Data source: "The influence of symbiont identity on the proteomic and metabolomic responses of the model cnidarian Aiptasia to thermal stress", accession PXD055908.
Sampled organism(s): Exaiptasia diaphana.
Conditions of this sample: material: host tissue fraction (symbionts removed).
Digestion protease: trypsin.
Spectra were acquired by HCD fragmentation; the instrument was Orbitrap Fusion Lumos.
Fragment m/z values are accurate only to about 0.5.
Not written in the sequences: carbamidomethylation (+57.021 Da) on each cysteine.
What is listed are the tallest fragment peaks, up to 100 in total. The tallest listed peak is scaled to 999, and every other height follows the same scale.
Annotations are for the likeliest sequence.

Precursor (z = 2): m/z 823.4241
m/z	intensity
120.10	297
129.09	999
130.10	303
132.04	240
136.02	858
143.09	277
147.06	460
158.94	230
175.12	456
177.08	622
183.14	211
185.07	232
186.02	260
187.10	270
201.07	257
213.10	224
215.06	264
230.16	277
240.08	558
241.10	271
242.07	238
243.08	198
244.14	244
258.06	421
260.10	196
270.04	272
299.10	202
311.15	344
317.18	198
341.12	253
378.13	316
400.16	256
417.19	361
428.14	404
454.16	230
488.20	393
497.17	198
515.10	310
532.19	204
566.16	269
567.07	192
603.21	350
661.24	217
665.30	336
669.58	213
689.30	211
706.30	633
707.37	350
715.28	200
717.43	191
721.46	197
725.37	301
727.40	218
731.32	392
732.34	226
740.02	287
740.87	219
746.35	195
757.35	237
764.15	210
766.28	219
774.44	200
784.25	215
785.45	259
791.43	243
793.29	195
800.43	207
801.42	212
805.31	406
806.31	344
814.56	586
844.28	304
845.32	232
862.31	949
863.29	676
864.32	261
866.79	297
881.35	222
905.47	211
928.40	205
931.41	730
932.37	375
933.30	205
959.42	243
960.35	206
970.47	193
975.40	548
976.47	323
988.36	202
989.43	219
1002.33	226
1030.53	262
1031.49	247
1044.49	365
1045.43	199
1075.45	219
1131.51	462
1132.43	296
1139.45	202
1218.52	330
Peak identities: 175.12: y1; 417.19: y3; 488.20: y4; 603.21: y5; 731.32: y6; 844.28: y7; 931.41: y8; 1044.49: y9; 1131.51: y10; 1218.52: y11; 428.14: b4; 515.10: b5; 715.28: b7; 497.17: b5-H2O; 784.25: b8-H2O; 400.16: y3-NH3 or a4; 814.56: prec-H2O 2+; 732.34: y6 M+1; 932.37: y8 M+1; 1045.43: y9 M+1; 1132.43: y10 M+1
ID: [-17.0265]-QSTQSSLSLKDALER
Estimated probability: 0.98
Elemental formula: C68H116N20O27 | Calculated mass: 1644.8319 Da | Protein's organism: Exaiptasia diaphana | Neutral mass: 1644.834 Da | Order not shown by the fragments: Q1-Q4, L13-E14